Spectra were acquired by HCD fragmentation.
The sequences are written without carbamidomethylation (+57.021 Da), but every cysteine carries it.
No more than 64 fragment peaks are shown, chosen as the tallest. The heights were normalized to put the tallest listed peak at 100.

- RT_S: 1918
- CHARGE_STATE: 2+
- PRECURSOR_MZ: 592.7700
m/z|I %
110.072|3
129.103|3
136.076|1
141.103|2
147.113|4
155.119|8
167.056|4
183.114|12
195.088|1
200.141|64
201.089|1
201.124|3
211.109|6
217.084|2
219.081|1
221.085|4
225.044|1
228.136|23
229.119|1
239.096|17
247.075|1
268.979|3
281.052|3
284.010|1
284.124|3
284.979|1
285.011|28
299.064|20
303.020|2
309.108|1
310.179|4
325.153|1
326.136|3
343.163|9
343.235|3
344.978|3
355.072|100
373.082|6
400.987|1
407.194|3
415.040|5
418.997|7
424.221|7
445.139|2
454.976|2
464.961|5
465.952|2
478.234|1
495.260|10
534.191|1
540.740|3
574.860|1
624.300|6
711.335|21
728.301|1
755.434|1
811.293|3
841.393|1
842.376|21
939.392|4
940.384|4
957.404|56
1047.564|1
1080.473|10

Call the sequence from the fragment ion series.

The precursor, m/z 592.7700 with charge state 2+, has neutral mass 1183.525 Da.

y ions in order from the C-terminus, measured from water plus a proton (19.018):
y1 147.113: +128.095 = K
y2 310.179: +163.066 = Y
y3 424.221: +114.042 = N
y4 495.260: +71.039 = A
y5 624.300: +129.040 = E
y6 711.335: +87.035 = S
y7 842.376: +131.041 = M
y8 957.404: +115.028 = D
Delta mass, final y ion to intact peptide (MH+): 227.13 = a gap consistent with A + R, or L/I + N, or Q + V

The b ions, taken from the N-terminus, build up from a proton (1.007):
b2 228.136: +227.129 = a gap consistent with A + R, or L/I + N, or Q + V
b3 343.163: +115.027 = D

Putting the steps together: <gap 227.129>DMSEANYK. This is not a full sequence.

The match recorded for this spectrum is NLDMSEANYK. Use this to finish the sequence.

227.129: NL, 227.127 by calculation
Its calculated mass is 1183.518 Da, and the precursor gives 1183.525.

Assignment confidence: confident
Fragment assignments: 147.113 y1, 310.179 y2, 424.221 y3, 495.260 y4, 624.300 y5, 711.335 y6, 842.376 y7, 957.404 y8, 228.136 b2, 343.163 b3, 129.103 y1-18, 407.194 y3-17, 478.234 y4-17, 939.392 y8-18, 940.384 y8-17, 211.109 b2-17, 325.153 b3-18, 326.136 b3-17, 200.141 a2, 201.089 EA internal, 201.124 LD-28 internal, 217.084 SE internal, 219.081 MS internal, 229.119 LD internal, 247.075 DM internal, 136.076 immonium Y